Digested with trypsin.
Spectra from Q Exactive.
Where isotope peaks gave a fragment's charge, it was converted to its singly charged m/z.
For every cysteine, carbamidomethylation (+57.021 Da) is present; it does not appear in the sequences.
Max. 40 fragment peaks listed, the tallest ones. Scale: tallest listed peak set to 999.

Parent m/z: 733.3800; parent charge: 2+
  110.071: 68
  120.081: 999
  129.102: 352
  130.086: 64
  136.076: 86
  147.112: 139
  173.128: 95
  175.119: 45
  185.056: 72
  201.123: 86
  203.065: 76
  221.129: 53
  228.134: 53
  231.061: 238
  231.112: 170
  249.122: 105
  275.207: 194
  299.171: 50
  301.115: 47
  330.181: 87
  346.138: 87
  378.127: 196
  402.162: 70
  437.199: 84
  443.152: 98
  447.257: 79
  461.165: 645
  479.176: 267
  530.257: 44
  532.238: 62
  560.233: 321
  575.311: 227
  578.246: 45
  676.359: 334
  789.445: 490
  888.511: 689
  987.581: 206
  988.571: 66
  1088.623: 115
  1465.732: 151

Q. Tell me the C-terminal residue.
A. The residue is lysine (K).

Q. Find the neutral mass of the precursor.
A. The calculation (m/z − 1.00728) × 2 returns 1464.745 Da.

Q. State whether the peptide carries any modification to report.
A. Modifications to report: none.

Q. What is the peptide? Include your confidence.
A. DDFTVVLTGAGDKK
Certainty: 99%

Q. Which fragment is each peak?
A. immonium F (120.081); y1-H2O (129.102); y1-NH3 (130.086); y1 (147.112); TV-CO internal (173.128); TV internal (201.123); a2 (203.065); FT-CO internal (221.129); b2 (231.061); FT-H2O internal (231.112); FT internal (249.122); y2 (275.207); GAGD internal (301.115); b3 (378.127); y4 (447.257); b4-H2O (461.165); b4 (479.176); b5-H2O (560.233); y6 (575.311); b5 (578.246); y7 (676.359); y8 (789.445); y9 (888.511); y10 (987.581); y11 (1088.623)

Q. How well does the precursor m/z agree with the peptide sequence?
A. Theory gives m/z 733.3803; the error is then -0.4 ppm.

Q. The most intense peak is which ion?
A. m/z 120.081 is labelled immonium F, which refers to the immonium ion of phenylalanine.

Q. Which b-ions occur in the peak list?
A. b2, b3, b4 and b5.

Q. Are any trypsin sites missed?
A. Number missed: 1, directly after K13.